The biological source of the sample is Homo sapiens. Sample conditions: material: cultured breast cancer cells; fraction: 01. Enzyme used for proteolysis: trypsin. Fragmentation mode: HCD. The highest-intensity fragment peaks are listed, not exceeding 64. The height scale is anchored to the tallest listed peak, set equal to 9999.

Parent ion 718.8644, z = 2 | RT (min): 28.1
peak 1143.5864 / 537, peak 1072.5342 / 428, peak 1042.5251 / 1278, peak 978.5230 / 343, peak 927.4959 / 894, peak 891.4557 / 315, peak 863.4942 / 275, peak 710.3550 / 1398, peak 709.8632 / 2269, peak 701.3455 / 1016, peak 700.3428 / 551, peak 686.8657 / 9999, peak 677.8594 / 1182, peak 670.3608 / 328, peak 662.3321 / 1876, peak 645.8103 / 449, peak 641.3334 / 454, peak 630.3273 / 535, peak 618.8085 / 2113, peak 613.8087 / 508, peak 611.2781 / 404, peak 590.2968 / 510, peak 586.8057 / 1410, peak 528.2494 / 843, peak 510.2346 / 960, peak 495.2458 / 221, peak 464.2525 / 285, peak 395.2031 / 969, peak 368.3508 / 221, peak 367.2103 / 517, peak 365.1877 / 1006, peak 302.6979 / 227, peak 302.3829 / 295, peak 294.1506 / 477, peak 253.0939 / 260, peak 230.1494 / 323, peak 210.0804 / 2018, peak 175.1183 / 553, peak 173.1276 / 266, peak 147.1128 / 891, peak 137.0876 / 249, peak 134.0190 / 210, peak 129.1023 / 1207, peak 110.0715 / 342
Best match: ISGHDTGKLYAM[Oxidation]K
Probability correct: 0.99
Formula: C62H101N17O20S
Calculated monoisotopic mass: 1435.7130 Da
Precursor error: +0.9 ppm
Bond coverage: 11 of 12
Source protein: Ribosomal protein S6 kinase alpha-5 (RPS6KA5, O75582)
Protein positions: 69-81
Order not fixed by the main ion series: G7-K8
Peak identities: H immonium (110.0715); y1-H2O (129.1023); y1 (147.1128); a2 (173.1276); a3 (230.1494); HD internal (253.0939); y2 (294.1506); y3 (365.1877); a4 (367.2103); b4 (395.2031); y8^2 (464.2525); b5 (510.2346); y4 (528.2494); y11-CH4SO^2 (586.8057); y10^2 (590.2968); b6 (611.2781); y11^2 (618.8085); y12-CH4SO^2 (630.3273); y5 (641.3334); b12^2 (645.8103); y12^2 (662.3321); precursor-CH4SO^2 (686.8657); precursor-H2O^2 (709.8632); precursor-NH3^2 (710.3550); y8-CH4SO (863.4942); b9-H2O (891.4557); y8 (927.4959); y9-CH4SO (978.5230); y9 (1042.5251); b10 (1072.5342); b11 (1143.5864)